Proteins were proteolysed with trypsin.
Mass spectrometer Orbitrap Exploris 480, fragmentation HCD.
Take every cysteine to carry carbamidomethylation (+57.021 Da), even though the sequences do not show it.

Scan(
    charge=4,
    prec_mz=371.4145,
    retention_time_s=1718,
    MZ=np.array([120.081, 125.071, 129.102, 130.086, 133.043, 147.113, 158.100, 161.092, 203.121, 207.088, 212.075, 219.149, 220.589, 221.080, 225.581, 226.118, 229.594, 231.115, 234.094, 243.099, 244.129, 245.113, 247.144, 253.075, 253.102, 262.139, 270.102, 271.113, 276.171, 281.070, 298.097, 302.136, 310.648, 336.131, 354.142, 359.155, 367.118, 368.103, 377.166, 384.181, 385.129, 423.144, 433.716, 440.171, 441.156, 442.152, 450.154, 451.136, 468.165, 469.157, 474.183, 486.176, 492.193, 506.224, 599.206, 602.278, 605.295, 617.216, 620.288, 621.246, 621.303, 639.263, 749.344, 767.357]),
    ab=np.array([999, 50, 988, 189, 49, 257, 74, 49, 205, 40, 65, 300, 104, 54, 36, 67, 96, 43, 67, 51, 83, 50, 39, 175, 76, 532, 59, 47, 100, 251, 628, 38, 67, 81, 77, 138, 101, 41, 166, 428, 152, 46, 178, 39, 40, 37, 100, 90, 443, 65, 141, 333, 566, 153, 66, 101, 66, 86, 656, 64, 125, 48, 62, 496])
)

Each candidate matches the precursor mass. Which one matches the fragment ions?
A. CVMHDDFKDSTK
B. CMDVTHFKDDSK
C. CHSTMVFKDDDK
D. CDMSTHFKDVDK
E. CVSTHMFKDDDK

CHSTMVFKDDDK, candidate C.

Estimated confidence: 0.99
Explained peaks: [(120.081, "imm. F"), (129.102, "y1-18"), (620.288, "y5"), (298.097, "b2"), (492.193, "y4"), (262.139, "y2"), (767.357, "y6"), (468.165, "b4-18"), (384.181, "y6^2+"), (486.176, "b4"), (219.149, "internal VF-28"), (147.113, "y1"), (203.121, "internal MV-28"), (130.086, "y1-17"), (433.716, "y7^2+"), (377.166, "y3"), (506.224, "internal FKDD"), (385.129, "b3"), (474.183, "y4-18"), (359.155, "y3-18"), (367.118, "b3-18"), (602.278, "y5-18"), (276.171, "internal FK"), (617.216, "b5"), (244.129, "y2-18"), (310.648, "y5^2+"), (599.206, "b5-18"), (749.344, "y6-18"), (270.102, "a2"), (245.113, "y2-17"), (133.043, "a1"), (231.115, "internal MV"), (247.144, "internal VF"), (302.136, "y5-17^2+")]